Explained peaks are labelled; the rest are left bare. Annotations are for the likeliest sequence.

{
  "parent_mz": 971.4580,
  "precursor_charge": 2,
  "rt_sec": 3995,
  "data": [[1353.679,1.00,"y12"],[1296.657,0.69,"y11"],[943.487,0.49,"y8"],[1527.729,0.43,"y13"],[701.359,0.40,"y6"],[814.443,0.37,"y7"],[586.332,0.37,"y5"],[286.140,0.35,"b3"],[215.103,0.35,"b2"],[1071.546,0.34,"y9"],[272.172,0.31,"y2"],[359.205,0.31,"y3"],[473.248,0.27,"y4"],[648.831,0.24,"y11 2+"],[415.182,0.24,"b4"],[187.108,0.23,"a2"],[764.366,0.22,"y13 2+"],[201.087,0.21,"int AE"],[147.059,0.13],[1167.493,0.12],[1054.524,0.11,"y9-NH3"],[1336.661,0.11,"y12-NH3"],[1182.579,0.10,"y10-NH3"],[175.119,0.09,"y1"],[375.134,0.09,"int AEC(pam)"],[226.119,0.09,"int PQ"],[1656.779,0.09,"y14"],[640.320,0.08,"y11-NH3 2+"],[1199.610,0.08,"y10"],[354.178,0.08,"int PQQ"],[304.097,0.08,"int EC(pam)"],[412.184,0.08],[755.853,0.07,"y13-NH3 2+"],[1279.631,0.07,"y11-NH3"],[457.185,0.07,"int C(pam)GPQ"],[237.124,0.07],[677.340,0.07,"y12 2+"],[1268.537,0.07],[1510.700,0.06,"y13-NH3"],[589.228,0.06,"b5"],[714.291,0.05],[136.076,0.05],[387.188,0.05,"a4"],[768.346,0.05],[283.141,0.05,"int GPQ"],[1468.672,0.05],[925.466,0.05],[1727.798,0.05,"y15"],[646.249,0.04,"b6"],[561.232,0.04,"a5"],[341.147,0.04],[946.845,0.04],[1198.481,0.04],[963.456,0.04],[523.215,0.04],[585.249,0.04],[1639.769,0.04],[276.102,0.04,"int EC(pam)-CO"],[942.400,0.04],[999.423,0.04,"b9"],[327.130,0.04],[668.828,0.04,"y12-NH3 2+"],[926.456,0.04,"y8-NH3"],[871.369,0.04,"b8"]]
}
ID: DVAEC(pam)GPQQELDLNSPR
Chance of being right: 99%
Modifications: propionamide on C5; Calculated mass: 1940.8898 Da; Error: +6.0 ppm; Species: Homo sapiens; Order not shown by the fragments: D1-V2

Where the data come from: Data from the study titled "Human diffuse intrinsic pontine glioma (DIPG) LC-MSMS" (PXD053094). Sampled organism(s): Homo sapiens. The sample: material: anti-Flag immunoprecipitate from whole-cell lysate; extract: Flag affinity pull-down, SDS-PAGE gel bands. The peptides result from digestion with trypsin. Data were collected with HCD fragmentation on Q Exactive HF.